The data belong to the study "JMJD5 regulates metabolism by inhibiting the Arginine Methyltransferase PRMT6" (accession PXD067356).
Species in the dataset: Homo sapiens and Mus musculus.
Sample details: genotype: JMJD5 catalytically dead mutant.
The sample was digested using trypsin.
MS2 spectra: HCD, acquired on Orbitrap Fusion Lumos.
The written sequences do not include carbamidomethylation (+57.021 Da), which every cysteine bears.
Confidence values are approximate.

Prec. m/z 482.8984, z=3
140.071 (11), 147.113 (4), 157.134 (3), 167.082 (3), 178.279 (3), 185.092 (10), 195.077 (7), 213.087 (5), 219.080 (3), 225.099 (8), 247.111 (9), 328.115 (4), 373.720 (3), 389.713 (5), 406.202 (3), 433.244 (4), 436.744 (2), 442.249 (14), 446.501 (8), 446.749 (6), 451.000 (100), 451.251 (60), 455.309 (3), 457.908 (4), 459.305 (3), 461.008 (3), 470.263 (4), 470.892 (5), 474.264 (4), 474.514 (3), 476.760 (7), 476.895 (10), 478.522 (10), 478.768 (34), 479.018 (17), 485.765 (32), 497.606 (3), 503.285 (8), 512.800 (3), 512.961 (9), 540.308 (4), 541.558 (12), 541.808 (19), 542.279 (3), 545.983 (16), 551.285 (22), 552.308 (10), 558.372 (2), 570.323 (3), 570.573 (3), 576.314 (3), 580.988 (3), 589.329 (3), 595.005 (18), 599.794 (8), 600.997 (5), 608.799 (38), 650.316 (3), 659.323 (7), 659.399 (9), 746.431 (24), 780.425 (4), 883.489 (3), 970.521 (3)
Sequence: ETDMSHSGWRLK
Reliability: firm
Elemental formula: C61H95N19O20S; Theoretical neutral mass: 1445.6721 Da; Error: +0.8 ppm; Matched intensity: 31%; Bond coverage: 8 of 11; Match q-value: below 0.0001; Neutral mass: 1445.673 Da
Peak labels: 147.113 = y(1) | 213.087 = b(2)-H2O | 328.115 = b(3)-H2O | 373.720 = y(6) 2+ | 406.202 = y(10) 3+ | 433.244 = y(7)-H2O 2+ | 442.249 = y(7) 2+ | 476.760 = y(8)-H2O 2+ | 476.895 = parent-H2O 3+ | 485.765 = y(8) 2+ | 542.279 = y(9)-H2O 2+ | 551.285 = y(9) 2+ | 599.794 = y(10)-H2O 2+ | 608.799 = y(10) 2+ | 650.316 = y(11)-H2O 2+ | 659.323 = y(11) 2+ | 659.399 = y(5) | 746.431 = y(6) | 883.489 = y(7) | 970.521 = y(8)